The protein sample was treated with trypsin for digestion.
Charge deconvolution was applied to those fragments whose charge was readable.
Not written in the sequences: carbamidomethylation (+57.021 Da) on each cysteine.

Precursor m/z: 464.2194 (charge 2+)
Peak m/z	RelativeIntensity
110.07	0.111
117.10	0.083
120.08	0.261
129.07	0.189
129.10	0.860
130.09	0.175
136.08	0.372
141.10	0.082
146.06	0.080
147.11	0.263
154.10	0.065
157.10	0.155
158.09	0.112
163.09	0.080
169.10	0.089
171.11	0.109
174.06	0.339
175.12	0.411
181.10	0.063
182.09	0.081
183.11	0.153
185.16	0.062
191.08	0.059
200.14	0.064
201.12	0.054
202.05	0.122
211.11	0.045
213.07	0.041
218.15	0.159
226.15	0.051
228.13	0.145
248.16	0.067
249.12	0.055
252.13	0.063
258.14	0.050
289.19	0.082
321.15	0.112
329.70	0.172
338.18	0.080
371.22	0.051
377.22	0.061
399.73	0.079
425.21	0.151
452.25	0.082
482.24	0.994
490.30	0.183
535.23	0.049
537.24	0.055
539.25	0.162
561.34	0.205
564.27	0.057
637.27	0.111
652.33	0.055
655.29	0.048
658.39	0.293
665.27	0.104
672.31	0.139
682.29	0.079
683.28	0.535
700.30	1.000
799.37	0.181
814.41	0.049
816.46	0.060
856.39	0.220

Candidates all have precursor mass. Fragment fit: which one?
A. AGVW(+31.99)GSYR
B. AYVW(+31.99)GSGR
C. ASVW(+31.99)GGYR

A: AGVW(+31.99)GSYR. Number of matched b and y ions: 9 for A, 2 for B and 4 for C.

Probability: 0.90
Fragment assignments:
| m/z | ion |
|---|---|
| 175.12 | y1 |
| 338.18 | y2 |
| 425.21 | y3 |
| 482.24 | y4 |
| 700.30 | y5 |
| 799.37 | y6 |
| 856.39 | y7 |
| 129.07 | b2 |
| 228.13 | b3 |
| 158.09 | y1-NH3 |
| 321.15 | y2-NH3 |
| 682.29 | y5-H2O |
| 683.28 | y5-NH3 |
| 200.14 | a3 |
| 129.10 | int(GV-CO) |
| 157.10 | int(GV) |
| 136.08 | imm Y |